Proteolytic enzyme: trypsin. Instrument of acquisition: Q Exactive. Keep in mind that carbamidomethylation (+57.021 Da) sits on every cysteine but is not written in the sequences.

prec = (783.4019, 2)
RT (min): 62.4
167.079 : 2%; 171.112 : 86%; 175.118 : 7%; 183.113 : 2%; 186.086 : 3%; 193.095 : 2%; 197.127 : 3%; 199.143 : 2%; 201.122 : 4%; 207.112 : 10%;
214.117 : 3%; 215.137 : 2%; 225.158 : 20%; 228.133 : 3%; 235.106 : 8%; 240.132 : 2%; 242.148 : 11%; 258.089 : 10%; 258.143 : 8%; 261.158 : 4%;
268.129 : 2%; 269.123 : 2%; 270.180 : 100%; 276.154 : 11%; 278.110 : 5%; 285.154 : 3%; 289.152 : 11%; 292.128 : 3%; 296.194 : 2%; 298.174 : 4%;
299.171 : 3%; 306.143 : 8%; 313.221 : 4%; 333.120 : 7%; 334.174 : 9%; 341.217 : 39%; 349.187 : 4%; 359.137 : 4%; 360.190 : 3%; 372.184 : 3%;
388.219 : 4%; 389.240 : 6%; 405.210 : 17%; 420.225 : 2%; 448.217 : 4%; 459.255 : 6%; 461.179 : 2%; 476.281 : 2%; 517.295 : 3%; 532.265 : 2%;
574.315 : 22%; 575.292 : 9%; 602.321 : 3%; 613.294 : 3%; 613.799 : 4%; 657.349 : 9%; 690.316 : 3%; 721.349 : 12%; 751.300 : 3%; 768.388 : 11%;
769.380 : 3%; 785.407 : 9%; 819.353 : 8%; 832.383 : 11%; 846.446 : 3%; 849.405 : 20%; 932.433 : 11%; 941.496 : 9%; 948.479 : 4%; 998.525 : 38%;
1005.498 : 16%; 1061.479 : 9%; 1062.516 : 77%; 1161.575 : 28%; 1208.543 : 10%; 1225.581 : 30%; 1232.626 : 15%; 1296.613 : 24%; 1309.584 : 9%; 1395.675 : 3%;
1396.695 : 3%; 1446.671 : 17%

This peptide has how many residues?
Length: 15 residues.

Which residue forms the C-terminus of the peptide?
K (lysine).

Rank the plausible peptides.
1. AVVAYGGVQM(+15.99)GQLEK: confident

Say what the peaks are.
276.154 (y2); 389.240 (y3); 517.295 (y4); 574.315 (y5); 721.349 (y6); 849.405 (y7); 948.479 (y8); 1005.498 (y9); 1062.516 (y10); 1225.581 (y11); 613.294 (y11++); 1296.613 (y12); 1395.675 (y13); 171.112 (b2); 270.180 (b3); 341.217 (b4); 258.143 (y2-H2O); 657.349 (y6-CH4SO); 785.407 (y7-CH4SO); 832.383 (y7-NH3); 941.496 (y9-CH4SO); 998.525 (y10-CH4SO); 1208.543 (y11-NH3); 1232.626 (y12-CH4SO); 313.221 (a4); 186.086 (GQ internal); 199.143 (VV internal); 207.112 (AY-CO internal); 214.117 (GGV internal); 228.133 (VQ internal); 235.106 (AY internal); 242.148 (QL internal); 278.110 (YGG internal); 285.154 (GVQ internal); 292.128 (AYG internal); 299.171 (GQL internal); 333.120 (QM(+15.99)G internal); 334.174 (VAY internal); 461.179 (QM(+15.99)GQ internal); 613.799 (y11++ iso1)

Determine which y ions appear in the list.
y2, y3, y4, y5, y6, y7, y8, y9, y10, y11, y12 and y13.

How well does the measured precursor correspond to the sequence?
Expected m/z 783.4032; deviation -1.7 ppm.